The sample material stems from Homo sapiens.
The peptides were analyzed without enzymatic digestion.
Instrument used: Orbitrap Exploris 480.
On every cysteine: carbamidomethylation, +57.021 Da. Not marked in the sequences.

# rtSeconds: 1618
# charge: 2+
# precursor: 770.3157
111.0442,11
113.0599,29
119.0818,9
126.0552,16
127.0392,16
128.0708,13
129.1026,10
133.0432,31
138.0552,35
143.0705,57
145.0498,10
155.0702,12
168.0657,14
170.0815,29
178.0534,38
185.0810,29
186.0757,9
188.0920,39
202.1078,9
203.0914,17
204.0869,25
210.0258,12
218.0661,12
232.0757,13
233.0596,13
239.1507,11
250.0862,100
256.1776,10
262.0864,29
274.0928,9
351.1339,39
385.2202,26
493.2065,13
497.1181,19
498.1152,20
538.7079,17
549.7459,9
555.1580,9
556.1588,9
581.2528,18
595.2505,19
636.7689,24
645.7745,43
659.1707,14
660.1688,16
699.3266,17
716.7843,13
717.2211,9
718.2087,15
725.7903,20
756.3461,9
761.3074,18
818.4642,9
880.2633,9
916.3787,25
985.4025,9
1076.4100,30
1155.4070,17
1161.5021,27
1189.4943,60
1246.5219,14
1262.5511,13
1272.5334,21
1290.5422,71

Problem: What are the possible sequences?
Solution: VREPGCGCCLTCA (prob. 99%)

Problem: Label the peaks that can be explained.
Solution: 250.0862 y(2) | 1290.5422 b(11) | 1189.4943 b(10) | 645.7745 b(11)^2 | 351.1339 y(3) | 133.0432 C(cam) immonium | 1076.4100 b(9) | 262.0864 internal TC | 1161.5021 a(10) | 385.2202 b(3) | 916.3787 b(8) | 636.7689 b(11)-H2O^2 | 1272.5334 b(11)-H2O | 725.7903 b(12)^2 | 595.2505 b(10)^2 | 761.3074 precursor-H2O^2 | 1155.4070 y(10) | 538.7079 b(9)^2 | 699.3266 b(6) | 1262.5511 a(11) | 232.0757 y(2)-H2O | 716.7843 b(12)-H2O^2 | 239.1507 b(2)-NH3 | 256.1776 b(2) | 756.3461 b(7)

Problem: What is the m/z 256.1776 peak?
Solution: Ion: b(2). m/z: 256.1776. Corresponds to the first 2 residues (VR), charge 1+.

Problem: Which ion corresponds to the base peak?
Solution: The m/z 250.0862 peak is y(2), meaning the last 2 residues (CA), charge 1+.

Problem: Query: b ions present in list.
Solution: b2, b3, b6, b7, b8, b9, b10, b11 and b12.

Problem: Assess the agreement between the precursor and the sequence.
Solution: m/z (calc) = 770.3122; error = +4.6 ppm.